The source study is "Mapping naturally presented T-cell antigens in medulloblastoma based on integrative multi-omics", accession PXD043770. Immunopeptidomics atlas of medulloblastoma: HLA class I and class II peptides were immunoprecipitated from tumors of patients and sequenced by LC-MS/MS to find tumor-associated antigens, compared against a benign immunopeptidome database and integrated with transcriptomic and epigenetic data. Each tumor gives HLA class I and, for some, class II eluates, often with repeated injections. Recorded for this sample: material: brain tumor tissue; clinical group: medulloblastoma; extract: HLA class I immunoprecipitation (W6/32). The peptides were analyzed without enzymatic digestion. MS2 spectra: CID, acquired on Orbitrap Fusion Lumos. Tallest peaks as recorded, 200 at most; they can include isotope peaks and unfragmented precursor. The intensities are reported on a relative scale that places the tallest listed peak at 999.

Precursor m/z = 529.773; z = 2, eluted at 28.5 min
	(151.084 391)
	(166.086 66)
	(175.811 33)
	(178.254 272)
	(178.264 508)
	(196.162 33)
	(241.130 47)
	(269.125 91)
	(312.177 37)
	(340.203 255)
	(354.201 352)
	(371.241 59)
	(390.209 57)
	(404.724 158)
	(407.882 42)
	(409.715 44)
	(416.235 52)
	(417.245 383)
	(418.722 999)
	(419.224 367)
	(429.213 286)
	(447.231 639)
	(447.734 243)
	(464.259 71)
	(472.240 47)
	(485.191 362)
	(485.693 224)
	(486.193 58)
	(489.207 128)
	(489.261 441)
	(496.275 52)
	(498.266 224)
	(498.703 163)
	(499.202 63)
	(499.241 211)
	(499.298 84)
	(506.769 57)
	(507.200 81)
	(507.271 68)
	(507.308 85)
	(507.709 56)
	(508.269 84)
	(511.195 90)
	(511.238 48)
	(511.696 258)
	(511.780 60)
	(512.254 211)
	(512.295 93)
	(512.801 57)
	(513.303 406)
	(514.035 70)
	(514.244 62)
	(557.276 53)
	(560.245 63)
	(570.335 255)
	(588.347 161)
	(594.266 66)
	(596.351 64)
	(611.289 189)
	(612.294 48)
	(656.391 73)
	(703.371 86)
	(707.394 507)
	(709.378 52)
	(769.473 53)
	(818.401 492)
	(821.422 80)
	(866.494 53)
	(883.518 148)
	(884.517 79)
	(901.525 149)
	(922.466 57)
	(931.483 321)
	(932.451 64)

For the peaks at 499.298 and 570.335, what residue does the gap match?
That is a gap of 71.037, so it matches alanine (A) (residue mass 71.037).

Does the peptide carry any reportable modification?
No modification to report.

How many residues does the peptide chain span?
Residues: 9.

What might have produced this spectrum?
RTIQAHEGF
How sure: 0.99

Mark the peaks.
- 166.086: y1
- 489.207: y4
- 560.245: y5
- 371.241: b3
- 499.298: b4
- 570.335: b5
- 707.394: b6
- 354.201: b6++
- 418.722: b7++
- 447.231: b8++
- 241.130: b2-NH3
- 409.715: b7-H2O++
- 419.224: b7++ iso1
- 447.734: b8++ iso1